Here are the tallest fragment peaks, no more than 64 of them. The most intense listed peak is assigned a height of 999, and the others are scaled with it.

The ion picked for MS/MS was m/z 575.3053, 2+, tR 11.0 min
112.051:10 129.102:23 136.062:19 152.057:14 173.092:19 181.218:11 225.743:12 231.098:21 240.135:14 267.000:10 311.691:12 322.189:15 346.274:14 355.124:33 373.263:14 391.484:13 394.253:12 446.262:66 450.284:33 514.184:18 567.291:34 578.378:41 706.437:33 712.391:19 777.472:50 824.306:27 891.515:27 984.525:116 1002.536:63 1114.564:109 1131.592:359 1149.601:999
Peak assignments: {"1149.601": "precursor", "984.525": "b(8)", "446.262": "y(7)^2+", "777.472": "y(6)", "578.378": "y(4)", "355.124": "b(3)-H2O", "450.284": "y(3)", "706.437": "y(5)", "891.515": "y(7)", "231.098": "a(2)", "322.189": "y(2)"}
Ranked matches:
#1 EENAQKKRF - almost certain
Mods: none
Chemical formula: C49H80N16O16
Monoisotopic mass: 1148.5938 Da
Mass error: +1.9 ppm
Protein match: Vam6/Vps39-like protein (VPS39, Q96JC1)
Position in protein: 809-817
Protein's organism: Homo sapiens
Measured neutral mass: 1148.596 Da
Order not shown by the fragments: none

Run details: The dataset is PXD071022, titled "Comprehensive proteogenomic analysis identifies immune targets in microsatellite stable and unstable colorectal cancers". Species: Homo sapiens. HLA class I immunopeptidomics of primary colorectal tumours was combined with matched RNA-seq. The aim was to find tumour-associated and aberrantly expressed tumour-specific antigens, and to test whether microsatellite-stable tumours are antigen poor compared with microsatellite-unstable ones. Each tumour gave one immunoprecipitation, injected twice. Experimental condition: material: primary tumor tissue (rectum); clinical group: rectum adenocarcinoma; extract: HLA class I peptides (W6/32 immunoprecipitation). Which protease was used? None; the peptides were measured undigested. The data come from Orbitrap Ascend.